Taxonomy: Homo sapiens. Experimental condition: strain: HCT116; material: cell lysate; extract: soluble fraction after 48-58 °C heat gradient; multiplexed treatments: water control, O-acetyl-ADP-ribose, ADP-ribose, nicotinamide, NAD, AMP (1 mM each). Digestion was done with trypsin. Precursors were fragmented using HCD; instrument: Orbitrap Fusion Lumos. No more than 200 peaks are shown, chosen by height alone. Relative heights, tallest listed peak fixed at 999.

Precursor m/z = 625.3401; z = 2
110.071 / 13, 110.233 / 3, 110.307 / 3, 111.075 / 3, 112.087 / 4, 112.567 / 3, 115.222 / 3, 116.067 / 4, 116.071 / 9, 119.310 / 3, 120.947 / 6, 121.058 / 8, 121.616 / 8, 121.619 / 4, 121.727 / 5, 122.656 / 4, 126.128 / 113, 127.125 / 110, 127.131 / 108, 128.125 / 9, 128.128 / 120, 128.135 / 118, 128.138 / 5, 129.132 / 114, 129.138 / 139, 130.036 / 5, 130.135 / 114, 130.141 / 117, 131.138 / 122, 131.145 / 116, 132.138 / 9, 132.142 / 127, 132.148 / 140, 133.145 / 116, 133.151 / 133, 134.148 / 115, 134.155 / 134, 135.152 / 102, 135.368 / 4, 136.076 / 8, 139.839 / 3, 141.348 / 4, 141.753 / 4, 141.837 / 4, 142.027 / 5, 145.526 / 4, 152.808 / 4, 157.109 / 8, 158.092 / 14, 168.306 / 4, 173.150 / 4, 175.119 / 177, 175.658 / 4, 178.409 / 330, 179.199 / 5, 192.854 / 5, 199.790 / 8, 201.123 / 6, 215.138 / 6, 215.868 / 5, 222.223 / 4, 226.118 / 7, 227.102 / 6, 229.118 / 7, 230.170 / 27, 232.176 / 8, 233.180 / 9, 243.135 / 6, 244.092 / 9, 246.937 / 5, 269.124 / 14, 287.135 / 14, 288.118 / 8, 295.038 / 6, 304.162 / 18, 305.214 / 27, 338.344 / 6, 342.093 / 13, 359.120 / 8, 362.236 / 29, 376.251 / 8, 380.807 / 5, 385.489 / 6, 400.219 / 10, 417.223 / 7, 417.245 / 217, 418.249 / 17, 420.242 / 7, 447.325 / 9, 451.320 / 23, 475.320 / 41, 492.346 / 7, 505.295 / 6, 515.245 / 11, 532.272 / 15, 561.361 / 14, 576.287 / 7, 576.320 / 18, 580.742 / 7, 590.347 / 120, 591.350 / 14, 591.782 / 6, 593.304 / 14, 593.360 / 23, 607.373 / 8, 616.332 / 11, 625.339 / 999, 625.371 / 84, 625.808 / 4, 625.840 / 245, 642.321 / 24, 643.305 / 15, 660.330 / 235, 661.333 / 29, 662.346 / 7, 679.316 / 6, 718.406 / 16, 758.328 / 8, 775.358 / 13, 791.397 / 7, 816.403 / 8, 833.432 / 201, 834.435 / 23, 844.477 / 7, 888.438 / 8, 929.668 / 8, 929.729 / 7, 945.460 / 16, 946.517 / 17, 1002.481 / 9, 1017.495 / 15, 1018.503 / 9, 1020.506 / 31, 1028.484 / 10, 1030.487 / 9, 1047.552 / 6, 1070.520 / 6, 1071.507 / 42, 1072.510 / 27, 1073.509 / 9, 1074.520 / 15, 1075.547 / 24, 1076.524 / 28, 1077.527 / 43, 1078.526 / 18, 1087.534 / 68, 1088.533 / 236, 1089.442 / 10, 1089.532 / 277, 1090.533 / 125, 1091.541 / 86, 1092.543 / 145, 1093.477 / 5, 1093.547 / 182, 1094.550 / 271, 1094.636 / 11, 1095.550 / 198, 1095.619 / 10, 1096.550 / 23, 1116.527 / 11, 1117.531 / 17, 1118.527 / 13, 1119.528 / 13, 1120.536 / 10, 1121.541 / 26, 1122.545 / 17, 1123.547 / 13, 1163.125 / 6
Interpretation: [+304.2071]-GIDQDIER
Posterior probability: 99%
Intensity explained: 61%
Bond coverage: 7 of 7
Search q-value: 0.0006
From protein: LysM and putative peptidoglycan-binding domain-containing protein 4 (LYSMD4, Q5XG99)
Residues: 172-179
Neutral mass: 1248.666 Da
Order taken from the database: none
Fragment matches:
* 112.087 = imm R-NH3
* 126.128 = tag reporter
* 127.125 = tag reporter
* 127.131 = tag reporter
* 128.125 = tag reporter
* 128.128 = tag reporter
* 128.135 = tag reporter
* 128.138 = tag reporter
* 129.132 = tag reporter
* 129.138 = tag reporter
* 130.135 = tag reporter
* 130.141 = tag reporter
* 131.138 = tag reporter
* 131.145 = tag reporter
* 132.138 = tag reporter
* 132.142 = tag reporter
* 132.148 = tag reporter
* 133.145 = tag reporter
* 133.151 = tag reporter
* 134.148 = tag reporter
* 134.155 = tag reporter
* 135.152 = tag reporter
* 157.109 = y1-H2O
* 158.092 = y1-NH3
* 175.119 = y1
* 287.135 = y2-NH3
* 304.162 = y2
* 305.214 = whole tag
* 359.120 = int DQD
* 362.236 = b1
* 400.219 = y3-NH3
* 417.245 = y3
* 418.249 = y3 13C
* 447.325 = a2
* 475.320 = b2
* 515.245 = y4-NH3
* 532.272 = y4
* 590.347 = b3
* 591.350 = b3 13C
* 616.332 = parent-H2O++
* 625.339 = parent++
* 625.840 = parent++ 13C
* 642.321 = y5-H2O
* 643.305 = y5-NH3
* 660.330 = y5
* 661.333 = y5 13C
* 718.406 = b4
* 758.328 = y6-NH3
* 775.358 = y6
* 816.403 = b5-NH3
* 833.432 = b5
* 834.435 = b5 13C
* 888.438 = y7
* 946.517 = b6